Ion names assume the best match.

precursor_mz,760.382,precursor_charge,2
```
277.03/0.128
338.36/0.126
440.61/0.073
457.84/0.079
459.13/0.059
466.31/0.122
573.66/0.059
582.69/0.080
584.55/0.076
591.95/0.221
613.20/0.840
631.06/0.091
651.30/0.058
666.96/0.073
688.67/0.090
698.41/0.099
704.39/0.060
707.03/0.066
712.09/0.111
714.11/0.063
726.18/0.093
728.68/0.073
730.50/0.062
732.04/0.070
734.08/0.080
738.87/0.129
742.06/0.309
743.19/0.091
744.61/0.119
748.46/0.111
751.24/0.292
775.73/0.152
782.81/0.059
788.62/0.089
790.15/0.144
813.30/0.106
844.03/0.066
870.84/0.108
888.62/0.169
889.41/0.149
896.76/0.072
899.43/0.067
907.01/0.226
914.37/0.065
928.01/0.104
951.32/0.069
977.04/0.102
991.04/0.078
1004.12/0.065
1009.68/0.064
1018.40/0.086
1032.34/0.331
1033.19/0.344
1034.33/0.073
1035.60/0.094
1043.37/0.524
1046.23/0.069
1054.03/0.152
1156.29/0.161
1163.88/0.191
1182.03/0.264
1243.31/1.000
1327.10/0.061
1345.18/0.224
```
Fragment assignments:
y4+ 613.20
y5+ 712.09
y6+ 813.30
y7+ 928.01
y8+ 1043.37
y9+ 1156.29
y10+ 1243.31
b2+ 277.03
b5+ 591.95
b6+ 707.03
b8+ 907.01
b9+ 1054.03
b11+ 1345.18
b4-H2O+ 459.13
b7-H2O+ 790.15
precursor-H2O++ 751.24
Possible sequences:
  YLSLDDTVFQYR: 99%
Matched intensity: 46% | Cleavages seen: 9 of 11 | Source protein: Putative transcriptional regulator (C8U37_1332, A0A2T5I7Z6) | Taxon: Trichococcus patagoniensis

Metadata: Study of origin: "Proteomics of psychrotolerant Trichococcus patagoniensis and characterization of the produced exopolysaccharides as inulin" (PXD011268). Source organism: Trichococcus patagoniensis. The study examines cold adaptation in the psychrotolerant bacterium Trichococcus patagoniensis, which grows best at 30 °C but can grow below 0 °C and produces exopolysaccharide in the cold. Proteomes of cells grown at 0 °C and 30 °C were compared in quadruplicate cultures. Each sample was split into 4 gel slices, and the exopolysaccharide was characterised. The sample: strain: DSM 18806T; material: cells; treatment: growth at 0 °C; extract: French press lysate, in-gel tryptic digest; fraction: gel slice c. The proteins were cleaved with trypsin. Spectra from LTQ Orbitrap, fragmentation method CID. Low-resolution MS/MS; allow 0.5 m/z on fragment masses.